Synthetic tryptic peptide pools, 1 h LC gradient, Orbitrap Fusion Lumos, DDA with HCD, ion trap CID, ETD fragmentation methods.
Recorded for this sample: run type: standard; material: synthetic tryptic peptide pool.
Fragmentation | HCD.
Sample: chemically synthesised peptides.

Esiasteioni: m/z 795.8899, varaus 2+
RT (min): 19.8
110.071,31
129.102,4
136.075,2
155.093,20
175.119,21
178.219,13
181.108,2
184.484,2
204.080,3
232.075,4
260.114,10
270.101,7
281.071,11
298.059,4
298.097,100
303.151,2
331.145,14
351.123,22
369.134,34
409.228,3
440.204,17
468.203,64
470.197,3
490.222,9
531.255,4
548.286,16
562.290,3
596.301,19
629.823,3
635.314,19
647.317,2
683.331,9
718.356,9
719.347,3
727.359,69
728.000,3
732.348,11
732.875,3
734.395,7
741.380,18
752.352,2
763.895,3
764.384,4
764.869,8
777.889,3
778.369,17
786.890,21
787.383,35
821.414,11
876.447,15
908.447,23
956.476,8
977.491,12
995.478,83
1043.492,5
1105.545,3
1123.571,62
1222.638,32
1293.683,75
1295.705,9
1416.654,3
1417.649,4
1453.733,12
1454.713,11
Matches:
#1 HC[+57.0215]AVKSSSVSPFER [confident, 99%]
Monoisotopic mass: 1589.7620 Da
Mass error: +2.0 ppm
Matched intensity: 77%
Neutral mass: 1589.765 Da
Order not fixed by the main ion series: S8-V9, P11-E13
Annotated peaks: 175.119 y1 +R | 548.286 y4 +PFE | 635.314 y5 +S | 821.414 y7 +SV | 908.447 y8 +S | 995.478 y9 +S | 1123.571 y10 +K | 562.290 y10 2+ | 1222.638 y11 +V | 1293.683 y12 +A | 727.359 y13 2+ +C[+57.0215] | 298.097 b2 +HC[+57.0215] | 369.134 b3 +A | 468.203 b4 +V | 596.301 b5 +K | 683.331 b6 +S | 1043.492 b10 | 1416.654 b13 +PFE | 531.255 y4-NH3 | 718.356 y13-H2O 2+ | 351.123 b3-H2O | 752.352 b7-H2O | 270.101 a2 | 440.204 a4 | 786.890 prec-H2O 2+ | 787.383 prec-NH3 2+ | 204.080 internal-C[+57.0215]A-CO | 232.075 internal-C[+57.0215]A | 331.145 internal-C[+57.0215]AV | 110.071 Imm-H | 1417.649 b13 isotope
Looks chimeric with: LSDGLQTPQQNPHR [z=2] - 409.228 y3 | 876.447 y7 | 977.491 y8 | 1105.545 y9